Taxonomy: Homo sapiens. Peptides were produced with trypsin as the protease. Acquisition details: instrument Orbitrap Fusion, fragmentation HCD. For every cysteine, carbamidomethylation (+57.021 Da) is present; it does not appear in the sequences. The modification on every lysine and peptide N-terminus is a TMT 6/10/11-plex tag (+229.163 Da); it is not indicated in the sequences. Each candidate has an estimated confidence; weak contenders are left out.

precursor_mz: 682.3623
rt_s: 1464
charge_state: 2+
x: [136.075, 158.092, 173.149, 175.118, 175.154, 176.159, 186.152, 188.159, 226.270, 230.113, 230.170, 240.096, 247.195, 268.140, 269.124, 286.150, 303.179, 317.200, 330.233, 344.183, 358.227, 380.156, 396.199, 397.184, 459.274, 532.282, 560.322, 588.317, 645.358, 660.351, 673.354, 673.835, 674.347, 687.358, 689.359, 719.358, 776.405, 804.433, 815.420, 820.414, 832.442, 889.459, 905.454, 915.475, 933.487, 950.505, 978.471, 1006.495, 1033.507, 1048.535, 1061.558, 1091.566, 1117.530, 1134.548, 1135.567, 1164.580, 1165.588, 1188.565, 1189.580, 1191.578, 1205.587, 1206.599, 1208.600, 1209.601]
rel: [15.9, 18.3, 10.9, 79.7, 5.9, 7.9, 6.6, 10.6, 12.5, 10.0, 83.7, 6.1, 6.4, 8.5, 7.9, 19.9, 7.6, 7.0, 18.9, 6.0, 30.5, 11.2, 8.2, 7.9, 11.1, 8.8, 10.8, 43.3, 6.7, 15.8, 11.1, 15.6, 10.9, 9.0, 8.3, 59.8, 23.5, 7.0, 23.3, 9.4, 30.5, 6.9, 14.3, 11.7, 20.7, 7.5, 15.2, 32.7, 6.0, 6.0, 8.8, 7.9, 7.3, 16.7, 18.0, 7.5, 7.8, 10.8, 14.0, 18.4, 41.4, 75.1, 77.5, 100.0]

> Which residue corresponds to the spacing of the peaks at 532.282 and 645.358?
The gap is 113.076, which matches leucine or isoleucine (L/I), residue mass 113.084.

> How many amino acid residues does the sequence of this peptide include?
9 amino acid residues.

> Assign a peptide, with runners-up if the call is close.
QTEMLTQQR
Match probability: 0.99

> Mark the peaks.
- y1-NH3, 158.092
- y1, 175.118
- intact tag, 230.170
- y2-NH3, 286.150
- y2, 303.179
- a1, 330.233
- b1, 358.227
- b2, 459.274
- y4, 532.282
- a3, 560.322
- b3, 588.317
- y5, 645.358
- precursor-H2O++, 673.354
- b4, 719.358
- y6, 776.405
- b5-NH3, 815.420
- b5, 832.442
- y7, 905.454
- b6-H2O, 915.475
- b6, 933.487
- y8, 1006.495
- b7, 1061.558

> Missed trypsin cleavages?
None were missed.

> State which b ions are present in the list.
b1, b2, b3, b4, b5, b6 and b7.

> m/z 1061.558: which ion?
m/z 1061.558 is b7: the first 7 residues (QTEMLTQ), charge 1+.

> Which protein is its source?
Disks large homolog 5 (DLG5, Q8TDM6), residues 351 to 359.